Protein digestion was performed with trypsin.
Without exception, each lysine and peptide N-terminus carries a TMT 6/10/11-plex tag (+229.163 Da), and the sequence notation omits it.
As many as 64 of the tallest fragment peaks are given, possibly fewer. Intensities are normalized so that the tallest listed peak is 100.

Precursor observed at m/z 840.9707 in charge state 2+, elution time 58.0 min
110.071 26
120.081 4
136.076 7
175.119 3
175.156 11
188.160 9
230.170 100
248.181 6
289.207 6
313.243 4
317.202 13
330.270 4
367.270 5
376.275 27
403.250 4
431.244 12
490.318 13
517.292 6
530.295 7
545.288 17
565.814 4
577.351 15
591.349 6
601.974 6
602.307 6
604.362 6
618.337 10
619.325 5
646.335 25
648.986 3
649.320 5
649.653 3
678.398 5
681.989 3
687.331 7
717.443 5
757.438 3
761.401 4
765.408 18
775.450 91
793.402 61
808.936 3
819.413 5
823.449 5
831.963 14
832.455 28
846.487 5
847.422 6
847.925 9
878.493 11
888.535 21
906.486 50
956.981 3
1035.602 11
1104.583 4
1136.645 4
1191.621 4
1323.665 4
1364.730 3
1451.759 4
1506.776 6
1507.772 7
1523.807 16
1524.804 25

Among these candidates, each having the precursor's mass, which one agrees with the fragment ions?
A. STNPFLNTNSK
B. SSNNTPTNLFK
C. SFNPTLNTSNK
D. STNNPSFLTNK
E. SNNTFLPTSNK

Answer: E
Ion matches (b and y): 6 for A, 3 for B, 8 for C, 7 for D and 17 for E.

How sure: confident
Peaks accounted for: 376.275 is y1 +K; 490.318 is y2 +N; 577.351 is y3 +S; 678.398 is y4 +T; 775.450 is y5 +P; 888.535 is y6 +L; 1035.602 is y7 +F; 1136.645 is y8 +T; 1364.730 is y10 +NN; 317.202 is b1 +S; 431.244 is b2 +N; 545.288 is b3 +N; 646.335 is b4 +T; 793.402 is b5 +F; 906.486 is b6 +L; 1104.583 is b8 +PT; 1191.621 is b9 +S; 757.438 is y5-H2O; 289.207 is a1; 403.250 is a2; 517.292 is a3; 618.337 is a4; 765.408 is a5; 878.493 is a6; 831.963 is parent-H2O^2; 832.455 is parent-NH3^2; 120.081 is imm(F); 230.170 is intact tag